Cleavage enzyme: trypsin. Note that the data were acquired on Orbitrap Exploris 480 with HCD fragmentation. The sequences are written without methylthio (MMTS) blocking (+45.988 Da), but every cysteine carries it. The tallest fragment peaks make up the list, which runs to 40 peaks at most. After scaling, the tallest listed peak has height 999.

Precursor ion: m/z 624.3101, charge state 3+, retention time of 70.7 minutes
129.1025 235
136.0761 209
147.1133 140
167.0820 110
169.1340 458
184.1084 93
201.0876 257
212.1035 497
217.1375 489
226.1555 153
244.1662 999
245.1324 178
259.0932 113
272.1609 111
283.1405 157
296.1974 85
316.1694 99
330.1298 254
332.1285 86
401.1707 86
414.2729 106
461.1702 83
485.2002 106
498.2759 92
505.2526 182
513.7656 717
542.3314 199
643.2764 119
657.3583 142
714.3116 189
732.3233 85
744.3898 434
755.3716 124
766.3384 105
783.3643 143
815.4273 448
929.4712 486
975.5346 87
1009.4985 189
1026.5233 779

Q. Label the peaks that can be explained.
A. y1 +K = 147.1133, y2 +P = 244.1662, y4 +GL = 414.2729, y5 +Q = 542.3314, y6 +D = 657.3583, y7 +S = 744.3898, y8 +A = 815.4273, y9 +N = 929.4712, y10 +P = 1026.5233, y10++ = 513.7656, b2 +LM = 245.1324, b3 +A = 316.1694, b7 = 732.3233, y1-H2O = 129.1025, y2-H2O = 226.1555, y10-NH3 = 1009.4985, y10-NH3++ = 505.2526, b7-H2O = 714.3116, a2 = 217.1375, int. PN-CO = 184.1084, int. AE = 201.0876, int. PN = 212.1035, int. EE = 259.0932, int. ASL = 272.1609, int. PNA = 283.1405, int. AEE = 330.1298, int. MAE = 332.1285, int. AEEA = 401.1707, int. MAEE = 461.1702, int. PNASD = 485.2002

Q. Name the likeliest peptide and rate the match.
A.
1. LMAEEASLPNASDQGLPK - near certain